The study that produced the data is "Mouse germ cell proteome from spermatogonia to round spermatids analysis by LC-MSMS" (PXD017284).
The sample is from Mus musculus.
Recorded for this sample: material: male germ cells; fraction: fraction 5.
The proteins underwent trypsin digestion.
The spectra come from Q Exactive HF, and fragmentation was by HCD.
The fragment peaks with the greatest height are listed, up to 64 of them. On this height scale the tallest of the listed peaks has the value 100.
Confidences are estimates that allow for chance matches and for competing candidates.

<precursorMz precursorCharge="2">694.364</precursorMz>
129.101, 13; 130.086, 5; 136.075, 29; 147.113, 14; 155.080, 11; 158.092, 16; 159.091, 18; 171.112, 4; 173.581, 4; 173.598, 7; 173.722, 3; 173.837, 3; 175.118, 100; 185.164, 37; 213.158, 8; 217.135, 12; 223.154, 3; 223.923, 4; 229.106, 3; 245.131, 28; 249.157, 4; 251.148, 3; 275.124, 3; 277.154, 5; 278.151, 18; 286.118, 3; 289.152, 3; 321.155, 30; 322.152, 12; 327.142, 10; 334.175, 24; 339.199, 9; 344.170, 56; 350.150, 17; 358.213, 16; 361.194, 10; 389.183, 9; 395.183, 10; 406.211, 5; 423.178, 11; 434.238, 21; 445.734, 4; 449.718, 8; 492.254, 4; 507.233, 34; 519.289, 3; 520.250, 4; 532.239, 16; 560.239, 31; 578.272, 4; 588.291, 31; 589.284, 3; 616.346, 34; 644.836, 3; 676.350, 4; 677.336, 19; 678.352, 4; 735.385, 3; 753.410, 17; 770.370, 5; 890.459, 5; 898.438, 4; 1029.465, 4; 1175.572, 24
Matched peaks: 147.11 y1 +K | 278.15 y2 +M | 406.21 y3 +Q | 519.29 y4 +I | 616.35 y5 +P | 753.41 y6 +H | 890.46 y7 +H | 445.73 y7++ | 1175.57 y10 +PGM | 588.29 y10++ | 644.84 y11++ +L | 213.16 b2 +VL | 129.10 y1-H2O | 130.09 y1-NH3 | 389.18 y3-NH3 | 185.16 a2 | 339.20 int(PIQ) | 423.18 int(PGMH) | 560.24 int(PGMHH)
Possible peptides:
- VLPGMHHPIQMK: 99%
Modified residues: none
Elemental formula: C62H102N18O14S2
Intensity explained: 32%
Protein's organism: Mus musculus
Observed mass: 1386.713 Da
Residues the ladder does not order: P3-M5